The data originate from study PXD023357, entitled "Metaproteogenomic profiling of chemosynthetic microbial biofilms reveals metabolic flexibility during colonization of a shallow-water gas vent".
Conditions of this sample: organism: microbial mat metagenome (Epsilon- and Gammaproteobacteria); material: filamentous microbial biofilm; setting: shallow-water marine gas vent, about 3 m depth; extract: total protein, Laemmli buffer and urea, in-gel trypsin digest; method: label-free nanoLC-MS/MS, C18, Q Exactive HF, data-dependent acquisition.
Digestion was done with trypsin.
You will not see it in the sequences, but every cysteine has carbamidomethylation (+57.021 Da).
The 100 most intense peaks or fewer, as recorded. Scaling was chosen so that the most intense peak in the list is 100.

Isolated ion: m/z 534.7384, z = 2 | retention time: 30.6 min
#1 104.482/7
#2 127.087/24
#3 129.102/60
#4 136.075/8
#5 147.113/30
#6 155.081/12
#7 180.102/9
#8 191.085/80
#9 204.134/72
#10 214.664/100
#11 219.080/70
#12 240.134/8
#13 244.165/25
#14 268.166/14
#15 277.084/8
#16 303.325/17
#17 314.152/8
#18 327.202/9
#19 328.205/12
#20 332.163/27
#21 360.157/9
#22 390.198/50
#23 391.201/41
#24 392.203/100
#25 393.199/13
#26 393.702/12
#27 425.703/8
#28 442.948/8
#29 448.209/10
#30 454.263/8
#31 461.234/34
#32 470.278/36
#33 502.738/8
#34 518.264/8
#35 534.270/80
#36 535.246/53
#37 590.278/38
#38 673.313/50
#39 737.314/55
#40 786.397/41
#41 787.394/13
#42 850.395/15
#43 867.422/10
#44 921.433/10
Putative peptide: M[Oxidation]ALM[Oxidation]EAGEGK
Match probability: 0.99
Molecular formula: C42H73N11O17S2
Monoisotopic mass: 1067.4627 Da
Precursor error: -0.5 ppm
Cleavages seen: 8 of 9
Precursor neutral mass: 1067.462 Da
Marked peaks: 191.09 a2, 204.13 y2, 219.08 b2, 129.10 y1-18, 737.31 y7, 673.31 y7-64, 390.20 y4, 786.40 y8-64, 590.28 y6, 461.23 y5, 147.11 y1, 332.16 b3, 850.40 y8, 268.17 b3-64, 787.39 y8-64 isotope, 393.70 y8-64^2, 155.08 b2-64, 921.43 y9, 360.16 y7-18^2, 425.70 y8^2, 502.74 precursor-64^2, 314.15 b3-18, 277.08 internal-M[Oxidation]E